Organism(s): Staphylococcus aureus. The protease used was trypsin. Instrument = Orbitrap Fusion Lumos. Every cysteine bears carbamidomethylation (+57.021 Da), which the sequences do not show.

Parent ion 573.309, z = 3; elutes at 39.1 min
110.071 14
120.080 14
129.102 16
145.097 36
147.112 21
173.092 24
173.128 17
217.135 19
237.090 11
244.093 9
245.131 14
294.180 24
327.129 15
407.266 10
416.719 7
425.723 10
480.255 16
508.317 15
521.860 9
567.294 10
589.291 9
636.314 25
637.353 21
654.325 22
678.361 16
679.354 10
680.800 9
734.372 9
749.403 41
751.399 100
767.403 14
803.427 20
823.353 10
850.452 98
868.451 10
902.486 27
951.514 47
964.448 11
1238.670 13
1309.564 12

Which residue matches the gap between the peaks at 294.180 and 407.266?
The difference is 113.086, which corresponds to leucine or isoleucine (L/I), residue mass 113.084.

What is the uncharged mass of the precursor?
Neutral mass: 1716.905 Da; formula: (m/z − 1.00728) × 3.

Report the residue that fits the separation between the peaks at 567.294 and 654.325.
Peak-to-peak difference 87.031; matches serine (S), residue mass 87.032.

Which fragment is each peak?
y1 at 147.11 | y2 at 294.18 | y3 at 407.27 | y4 at 508.32 | y5 at 637.35 | y6 at 751.40 | y7 at 850.45 | y8 at 951.51 | y11 at 1238.67 | b2 at 173.09 | b5 at 480.26 | b6 at 567.29 | b7 at 654.33 | b8 at 767.40 | b9 at 868.45 | y1-H2O at 129.10 | y6-NH3 at 734.37 | y12-H2O^2 at 679.35 | b7-H2O at 636.31 | b8-H2O at 749.40 | b9-H2O^2 at 425.72 | a2 at 145.10 | internal NE at 244.09 | H immonium at 110.07 | F immonium at 120.08

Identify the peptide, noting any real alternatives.
TAVAHSSITVNETIFK
Estimated confidence: firm

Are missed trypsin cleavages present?
Missed cleavages: none.